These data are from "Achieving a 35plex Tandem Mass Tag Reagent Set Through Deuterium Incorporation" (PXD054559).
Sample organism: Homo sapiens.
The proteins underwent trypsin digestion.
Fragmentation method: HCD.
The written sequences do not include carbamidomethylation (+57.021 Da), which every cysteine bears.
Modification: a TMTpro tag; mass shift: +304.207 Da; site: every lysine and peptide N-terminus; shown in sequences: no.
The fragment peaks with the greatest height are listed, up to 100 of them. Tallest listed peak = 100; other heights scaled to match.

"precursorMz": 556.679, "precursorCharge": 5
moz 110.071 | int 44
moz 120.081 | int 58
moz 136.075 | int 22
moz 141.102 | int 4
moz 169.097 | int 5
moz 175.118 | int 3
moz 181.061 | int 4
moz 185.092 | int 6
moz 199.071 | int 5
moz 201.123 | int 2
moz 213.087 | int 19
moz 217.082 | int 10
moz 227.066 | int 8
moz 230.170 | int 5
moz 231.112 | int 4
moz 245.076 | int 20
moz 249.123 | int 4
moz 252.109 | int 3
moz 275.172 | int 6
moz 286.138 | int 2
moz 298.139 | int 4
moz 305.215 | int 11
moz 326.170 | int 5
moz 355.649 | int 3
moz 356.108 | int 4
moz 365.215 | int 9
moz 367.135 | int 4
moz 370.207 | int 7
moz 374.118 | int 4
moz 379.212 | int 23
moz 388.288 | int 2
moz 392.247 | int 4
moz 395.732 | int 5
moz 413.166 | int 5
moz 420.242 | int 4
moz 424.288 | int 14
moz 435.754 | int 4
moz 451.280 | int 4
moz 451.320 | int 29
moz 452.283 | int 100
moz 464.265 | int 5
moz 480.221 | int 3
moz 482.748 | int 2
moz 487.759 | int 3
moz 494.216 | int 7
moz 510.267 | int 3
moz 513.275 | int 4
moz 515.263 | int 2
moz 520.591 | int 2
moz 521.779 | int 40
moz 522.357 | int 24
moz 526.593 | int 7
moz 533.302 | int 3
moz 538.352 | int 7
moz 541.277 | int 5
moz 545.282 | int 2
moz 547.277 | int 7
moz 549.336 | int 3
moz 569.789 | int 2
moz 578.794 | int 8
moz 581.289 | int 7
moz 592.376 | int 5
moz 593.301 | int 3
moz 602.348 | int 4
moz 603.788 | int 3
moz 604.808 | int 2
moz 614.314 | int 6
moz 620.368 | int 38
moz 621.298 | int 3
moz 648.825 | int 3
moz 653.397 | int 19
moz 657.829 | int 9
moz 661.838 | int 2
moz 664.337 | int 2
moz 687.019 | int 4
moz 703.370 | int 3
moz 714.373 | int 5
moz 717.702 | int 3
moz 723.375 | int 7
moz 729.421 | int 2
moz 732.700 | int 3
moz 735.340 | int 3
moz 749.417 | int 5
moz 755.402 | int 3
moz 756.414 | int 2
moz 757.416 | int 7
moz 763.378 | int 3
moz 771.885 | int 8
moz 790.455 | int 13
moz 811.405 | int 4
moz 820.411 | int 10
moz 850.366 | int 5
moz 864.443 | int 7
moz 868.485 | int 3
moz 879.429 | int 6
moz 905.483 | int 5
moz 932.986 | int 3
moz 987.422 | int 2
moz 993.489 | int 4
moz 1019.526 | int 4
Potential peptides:
#1 FPAEDEFPDLSAHNN(+0.98)HMAK	0.95
PTMs: deamidation on N15 | Monoisotopic mass: 2778.3569 Da | Share of listed intensity explained: 66% | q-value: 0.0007 | Protein: Creatine kinase B-type (CKB, P12277) | Organism: Homo sapiens | Measured neutral mass: 2778.359 Da | Residues the ladder does not order: none
Matched peaks: 452.283 (b1) | 120.081 (F immonium) | 110.071 (H immonium) | 620.368 (b3) | 451.320 (y1) | 522.357 (y2) | 245.076 (internal ED) | 653.397 (y3) | 213.087 (internal PD) | 424.288 (a1) | 790.455 (y4) | 305.215 (tag ion) | 820.411 (y12++) | 217.082 (internal ED-CO) | 657.829 (y9++) | 227.066 (internal ED-H2O) | 578.794 (y7++) | 771.885 (y11++) | 864.443 (b5) | 547.277 (y12+++) | 185.092 (internal PD-CO) | 614.314 (y8++) | 714.373 (y10++) | 413.166 (internal PAED) | 905.483 (y5) | 592.376 (a3) | 395.732 (y4++) | 749.417 (b4) | 326.170 (internal PDL) | 169.097 (internal PA) | 141.102 (internal PA-CO) | 356.108 (internal EDE-H2O) | 1019.526 (y6) | 367.135 (internal HNN(+0.98)) | 374.118 (internal EDE) | 298.139 (internal PAE) | 993.489 (b6) | 811.405 (y12-H2O++) | 510.267 (y6++) | 621.298 (internal PDLSAH) | 763.378 (y11-NH3++) | 648.825 (y9-H2O++) | 549.336 (b2) | 252.109 (internal HN) | 201.123 (internal LS)